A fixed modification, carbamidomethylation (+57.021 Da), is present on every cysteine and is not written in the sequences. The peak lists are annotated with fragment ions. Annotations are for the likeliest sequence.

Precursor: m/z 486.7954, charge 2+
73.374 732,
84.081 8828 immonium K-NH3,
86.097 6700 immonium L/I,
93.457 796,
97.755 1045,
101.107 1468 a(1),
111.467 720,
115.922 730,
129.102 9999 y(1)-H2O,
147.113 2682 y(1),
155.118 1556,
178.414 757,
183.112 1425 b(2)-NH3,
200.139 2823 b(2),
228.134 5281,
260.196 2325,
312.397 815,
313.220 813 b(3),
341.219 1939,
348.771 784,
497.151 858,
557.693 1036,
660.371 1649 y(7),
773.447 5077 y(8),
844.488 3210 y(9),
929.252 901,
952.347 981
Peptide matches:
1. KAIGSINAAK, probability 0.90
Modified residues: none
Precursor error: -0.1 ppm
Matched intensity: 68%
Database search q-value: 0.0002
Observed mass: 971.576 Da

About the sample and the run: Biological source: Flavobacterium johnsoniae. The protease here was trypsin. Recorded on Q Exactive Plus. Multiply charged fragments may be listed at their singly charged m/z, since the data were charge-deconvoluted.